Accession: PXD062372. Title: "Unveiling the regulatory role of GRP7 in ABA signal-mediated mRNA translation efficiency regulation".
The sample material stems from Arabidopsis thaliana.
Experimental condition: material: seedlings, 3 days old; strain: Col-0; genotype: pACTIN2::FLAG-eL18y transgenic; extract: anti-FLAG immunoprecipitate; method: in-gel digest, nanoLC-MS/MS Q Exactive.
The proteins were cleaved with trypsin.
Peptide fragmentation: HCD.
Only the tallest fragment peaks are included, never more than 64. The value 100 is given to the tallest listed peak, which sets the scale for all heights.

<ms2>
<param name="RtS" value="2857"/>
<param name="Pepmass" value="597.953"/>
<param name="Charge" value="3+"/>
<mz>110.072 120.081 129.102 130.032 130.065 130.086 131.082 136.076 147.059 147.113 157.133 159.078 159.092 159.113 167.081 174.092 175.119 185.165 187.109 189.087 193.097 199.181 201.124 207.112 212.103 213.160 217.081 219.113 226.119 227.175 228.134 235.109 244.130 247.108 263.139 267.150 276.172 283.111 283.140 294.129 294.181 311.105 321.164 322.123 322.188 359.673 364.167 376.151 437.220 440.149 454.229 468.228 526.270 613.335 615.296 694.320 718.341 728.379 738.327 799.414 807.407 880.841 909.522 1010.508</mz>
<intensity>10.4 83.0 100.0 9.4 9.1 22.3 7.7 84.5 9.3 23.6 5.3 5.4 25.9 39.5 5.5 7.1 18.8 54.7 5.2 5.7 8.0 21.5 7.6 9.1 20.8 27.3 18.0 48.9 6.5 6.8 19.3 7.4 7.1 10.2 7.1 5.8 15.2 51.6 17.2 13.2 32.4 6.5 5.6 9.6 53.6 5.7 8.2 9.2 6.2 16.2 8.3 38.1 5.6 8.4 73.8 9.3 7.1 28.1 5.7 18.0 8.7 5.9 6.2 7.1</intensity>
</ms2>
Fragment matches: {"120.081": "imm(F)", "129.102": "y1-18", "130.086": "y1-17", "136.076": "imm(Y)", "147.113": "y1", "247.108": "b2-64", "276.172": "y2-18", "283.111": "a2", "283.140": "int(PNA)", "294.181": "y2", "311.105": "b2", "376.151": "b3-64", "440.149": "b3", "468.228": "y3", "615.296": "y4", "718.341": "b6-64", "728.379": "y5", "799.414": "y6", "1010.508": "y8"}
Interpretation: M(+15.99)YEVKDPNAIFC(+71.04)FK
Confidence: fairly high
Alternative assignments: none
Mods: oxidation on M1 and propionamide on C12 | Monoisotopic mass: 1790.8372 Da | Bonds covered: 9 of 13 | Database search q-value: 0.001 | Neutral mass: 1790.837 Da